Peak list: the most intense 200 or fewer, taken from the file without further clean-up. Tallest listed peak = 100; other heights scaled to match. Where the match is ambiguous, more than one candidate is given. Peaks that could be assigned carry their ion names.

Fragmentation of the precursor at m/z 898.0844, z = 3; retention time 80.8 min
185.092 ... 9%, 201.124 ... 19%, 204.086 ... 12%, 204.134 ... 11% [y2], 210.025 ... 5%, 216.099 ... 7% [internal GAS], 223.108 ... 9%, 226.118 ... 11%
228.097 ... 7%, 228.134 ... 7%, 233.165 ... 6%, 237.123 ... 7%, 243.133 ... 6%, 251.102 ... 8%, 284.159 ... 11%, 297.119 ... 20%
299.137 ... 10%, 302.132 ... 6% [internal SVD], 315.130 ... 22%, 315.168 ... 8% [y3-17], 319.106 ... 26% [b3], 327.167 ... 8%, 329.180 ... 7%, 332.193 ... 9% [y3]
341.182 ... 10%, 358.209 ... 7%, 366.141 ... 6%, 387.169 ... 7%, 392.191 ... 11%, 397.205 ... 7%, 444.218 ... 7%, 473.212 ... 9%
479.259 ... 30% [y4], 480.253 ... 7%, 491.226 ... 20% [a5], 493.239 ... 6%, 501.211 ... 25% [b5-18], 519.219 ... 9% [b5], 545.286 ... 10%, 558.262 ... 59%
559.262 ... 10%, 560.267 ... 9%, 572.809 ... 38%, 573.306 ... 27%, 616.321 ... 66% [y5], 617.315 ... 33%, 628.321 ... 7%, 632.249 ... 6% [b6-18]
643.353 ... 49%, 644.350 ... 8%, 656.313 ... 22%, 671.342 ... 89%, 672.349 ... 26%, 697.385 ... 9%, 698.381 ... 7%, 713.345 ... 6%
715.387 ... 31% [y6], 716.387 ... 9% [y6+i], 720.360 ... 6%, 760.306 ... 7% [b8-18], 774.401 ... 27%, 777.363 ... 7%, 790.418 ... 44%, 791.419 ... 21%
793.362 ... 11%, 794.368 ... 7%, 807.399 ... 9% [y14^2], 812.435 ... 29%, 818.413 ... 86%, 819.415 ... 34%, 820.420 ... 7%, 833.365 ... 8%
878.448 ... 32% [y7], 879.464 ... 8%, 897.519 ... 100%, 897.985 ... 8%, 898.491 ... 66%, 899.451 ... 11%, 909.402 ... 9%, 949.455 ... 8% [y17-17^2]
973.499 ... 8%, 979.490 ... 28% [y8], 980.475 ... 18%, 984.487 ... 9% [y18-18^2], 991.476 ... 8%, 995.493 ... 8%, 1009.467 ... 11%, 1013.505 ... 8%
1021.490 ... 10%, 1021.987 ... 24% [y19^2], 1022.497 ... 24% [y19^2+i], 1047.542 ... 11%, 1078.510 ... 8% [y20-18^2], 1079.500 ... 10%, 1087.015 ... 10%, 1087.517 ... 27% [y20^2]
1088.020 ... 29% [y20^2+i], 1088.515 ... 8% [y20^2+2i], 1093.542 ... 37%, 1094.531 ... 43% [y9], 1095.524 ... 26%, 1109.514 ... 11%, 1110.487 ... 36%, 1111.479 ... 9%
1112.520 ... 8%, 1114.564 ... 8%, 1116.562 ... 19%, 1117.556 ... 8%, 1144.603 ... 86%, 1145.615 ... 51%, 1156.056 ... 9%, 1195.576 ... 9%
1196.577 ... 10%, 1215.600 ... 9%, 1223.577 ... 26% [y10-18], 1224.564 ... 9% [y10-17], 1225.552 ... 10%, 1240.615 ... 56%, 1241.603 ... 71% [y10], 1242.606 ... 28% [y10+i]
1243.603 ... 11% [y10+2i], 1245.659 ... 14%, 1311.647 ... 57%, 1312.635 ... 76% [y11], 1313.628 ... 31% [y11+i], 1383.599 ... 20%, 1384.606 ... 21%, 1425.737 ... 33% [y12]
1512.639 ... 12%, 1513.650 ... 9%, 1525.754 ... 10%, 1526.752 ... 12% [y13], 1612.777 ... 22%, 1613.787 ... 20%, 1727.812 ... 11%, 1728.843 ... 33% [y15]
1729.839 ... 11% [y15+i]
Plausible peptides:
1) TGC[Carbamidomethyl]SLMGASVDSTLAFN[Deamidated]TYVHFQGK, 65%
Observed mass: 2691.231 Da

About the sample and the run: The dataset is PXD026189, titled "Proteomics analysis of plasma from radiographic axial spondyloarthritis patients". organism=Homo sapiens. The sample: material: depleted plasma; treatment: adalimumab; clinical group: axial spondyloarthritis, responder. The digestion used trypsin. Measurements were performed with Q Exactive HF as the instrument.